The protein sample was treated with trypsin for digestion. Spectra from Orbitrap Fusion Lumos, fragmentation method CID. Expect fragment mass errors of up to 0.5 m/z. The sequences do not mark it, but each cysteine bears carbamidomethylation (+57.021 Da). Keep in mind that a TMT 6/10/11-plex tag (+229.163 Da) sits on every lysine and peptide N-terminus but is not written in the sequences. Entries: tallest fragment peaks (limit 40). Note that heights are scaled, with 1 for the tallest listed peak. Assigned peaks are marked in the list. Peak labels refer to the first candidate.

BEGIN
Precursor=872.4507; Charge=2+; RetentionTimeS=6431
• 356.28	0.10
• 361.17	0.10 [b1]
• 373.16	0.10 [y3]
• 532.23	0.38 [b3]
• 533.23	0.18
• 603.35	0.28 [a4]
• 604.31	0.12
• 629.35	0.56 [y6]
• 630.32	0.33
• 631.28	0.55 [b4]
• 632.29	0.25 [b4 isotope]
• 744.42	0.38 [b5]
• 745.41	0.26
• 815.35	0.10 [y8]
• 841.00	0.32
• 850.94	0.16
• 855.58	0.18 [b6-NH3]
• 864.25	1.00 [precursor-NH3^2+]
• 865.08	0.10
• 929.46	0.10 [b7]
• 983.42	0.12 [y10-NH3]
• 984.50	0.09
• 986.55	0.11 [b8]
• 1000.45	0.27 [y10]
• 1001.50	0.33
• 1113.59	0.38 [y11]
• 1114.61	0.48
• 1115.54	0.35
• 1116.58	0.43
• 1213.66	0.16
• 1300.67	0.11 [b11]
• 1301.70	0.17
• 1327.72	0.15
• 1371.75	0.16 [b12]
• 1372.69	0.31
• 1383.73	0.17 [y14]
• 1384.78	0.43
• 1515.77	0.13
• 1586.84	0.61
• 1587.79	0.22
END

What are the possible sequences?
MGNVIQGGEGQAPTR
Estimated confidence: secure

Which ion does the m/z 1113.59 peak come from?
m/z 1113.59 is assigned as y11, that is, the last 11 residues (IQGGEGQAPTR), charge 1+.

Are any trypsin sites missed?
No missed sites.

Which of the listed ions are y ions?
y3, y6, y8, y10, y11 and y14.

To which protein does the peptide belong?
Acetyl-CoA acetyltransferase, mitochondrial (Acat1, P17764), residues 88 to 102.